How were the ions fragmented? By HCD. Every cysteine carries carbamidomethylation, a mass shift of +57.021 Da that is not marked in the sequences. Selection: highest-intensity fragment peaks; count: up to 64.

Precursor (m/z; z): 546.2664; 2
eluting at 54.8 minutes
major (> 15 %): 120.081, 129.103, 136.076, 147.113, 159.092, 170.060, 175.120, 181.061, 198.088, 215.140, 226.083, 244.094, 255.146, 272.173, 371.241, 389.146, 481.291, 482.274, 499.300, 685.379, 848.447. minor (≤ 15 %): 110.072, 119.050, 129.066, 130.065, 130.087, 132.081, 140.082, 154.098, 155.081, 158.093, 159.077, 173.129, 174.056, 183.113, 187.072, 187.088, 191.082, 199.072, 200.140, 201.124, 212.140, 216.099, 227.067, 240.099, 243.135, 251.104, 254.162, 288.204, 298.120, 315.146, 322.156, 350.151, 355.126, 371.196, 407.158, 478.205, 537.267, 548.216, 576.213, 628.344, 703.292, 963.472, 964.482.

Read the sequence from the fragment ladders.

Precursor at m/z 546.2664 and 2+, hence neutral mass 1090.518 Da.

y series, read from the C-terminus, starting from water plus a proton (19.018):
y1 175.120: +156.102 = R
y2 272.173: +97.053 = P
y3 371.241: +99.068 = V
y4 499.300: +128.059 = Q
y5 685.379: +186.079 = W
y6 848.447: +163.068 = Y
y7 963.472: +115.025 = D
Difference between MH+ and the last y ion: 128.05 = Q

Beginning at a proton (1.007), read the b ions from the N-terminus:
b2 244.094: +243.087 = tentatively D + Q, or E + N, or G + W, order unknown
b3 407.158: +163.064 = Y

So the match is QDYWQVPR, and its mass works out to 1090.520 Da.

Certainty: 99%
Ions assigned: 136.076 Imm-Y | 158.093 y1-NH3 | 159.092 Imm-W | 175.120 y1 | 216.099 a2 | 226.083 b2-H2O | 227.067 b2-NH3 | 244.094 b2 | 254.162 y2-H2O | 255.146 y2-NH3 | 272.173 y2 | 315.146 internal WQ | 322.156 internal YW-CO | 350.151 internal YW | 371.241 y3 | 389.146 b3-H2O | 407.158 b3 | 481.291 y4-H2O | 482.274 y4-NH3 | 499.300 y4 | 537.267 precursor-H2O++ | 576.213 b4-NH3 | 685.379 y5 | 703.292 b5-H2O | 848.447 y6 | 963.472 y7 | 964.482 y7 isotope